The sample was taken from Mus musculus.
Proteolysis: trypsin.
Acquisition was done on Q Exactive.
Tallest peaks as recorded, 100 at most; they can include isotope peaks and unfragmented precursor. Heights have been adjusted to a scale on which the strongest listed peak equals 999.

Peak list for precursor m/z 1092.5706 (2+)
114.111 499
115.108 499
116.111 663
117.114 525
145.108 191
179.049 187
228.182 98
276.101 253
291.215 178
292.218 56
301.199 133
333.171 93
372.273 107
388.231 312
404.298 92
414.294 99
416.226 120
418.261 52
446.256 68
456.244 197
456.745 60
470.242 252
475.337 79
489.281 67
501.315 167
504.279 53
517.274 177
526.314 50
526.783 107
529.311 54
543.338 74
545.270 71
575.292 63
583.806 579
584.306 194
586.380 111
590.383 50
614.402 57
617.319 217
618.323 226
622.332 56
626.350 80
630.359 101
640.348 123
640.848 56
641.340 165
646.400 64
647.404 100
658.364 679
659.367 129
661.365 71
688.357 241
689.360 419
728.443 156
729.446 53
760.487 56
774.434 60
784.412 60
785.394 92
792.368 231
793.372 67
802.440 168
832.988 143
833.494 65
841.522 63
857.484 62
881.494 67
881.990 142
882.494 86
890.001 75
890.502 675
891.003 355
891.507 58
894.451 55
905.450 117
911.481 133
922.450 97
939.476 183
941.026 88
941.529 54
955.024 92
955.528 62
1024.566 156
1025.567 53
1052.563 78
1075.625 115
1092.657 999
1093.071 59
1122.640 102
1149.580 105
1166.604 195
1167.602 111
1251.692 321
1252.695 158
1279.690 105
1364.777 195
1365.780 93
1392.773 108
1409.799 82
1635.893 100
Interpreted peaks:
ion	m/z
tag reporter	114.111
tag reporter	115.108
tag reporter	116.111
tag reporter	117.114
whole tag	145.108
y1	179.049
y2	276.101
internal K[iTRAQ4plex]D	388.231
b2	414.294
internal IK[iTRAQ4plex]D	501.315
internal K[iTRAQ4plex]DE	517.274
b3-NH3	526.314
b8++	526.783
b3	543.338
b9-NH3++	575.292
b9++	583.806
b9++ M+1	584.306
internal IIK[iTRAQ4plex]D	614.402
internal IK[iTRAQ4plex]DE	630.359
b10++	640.348
b10++ M+1	640.848
b4-NH3	641.340
b4	658.364
b4 M+1	659.367
b6-H2O	784.412
b6-NH3	785.394
y5	792.368
y5 M+1	793.372
b12++	832.988
b12++ M+1	833.494
b13-H2O++	881.494
b13-NH3++	881.990
b13-NH3++ M+1	882.494
b13++	890.502
b13++ M+1	891.003
b13++ M+2	891.507
y6	905.450
a7	911.481
b7-NH3	922.450
b7	939.476
b14++	955.024
b14++ M+1	955.528
a8	1024.566
a8 M+1	1025.567
b8	1052.563
b9-NH3	1149.580
b9	1166.604
b9 M+1	1167.602
a10	1251.692
a10 M+1	1252.695
b10	1279.690
a11	1364.777
a11 M+1	1365.780
b11	1392.773
First choice: [iTRAQ4plex]-IREDGSHINIIK[iTRAQ4plex]DEPC[Carbamidomethyl] (prob. 0.99)
Modified residues: an iTRAQ 4-plex tag on the N-terminus, an iTRAQ 4-plex tag on K12 and carbamidomethylation on C16
Monoisotopic mass: 2183.1248 Da
Precursor mass error: +0.8 ppm
Share of listed intensity explained: 64%
Organism: Mus musculus
Stretches of unproven order: I1-R2, G5-H7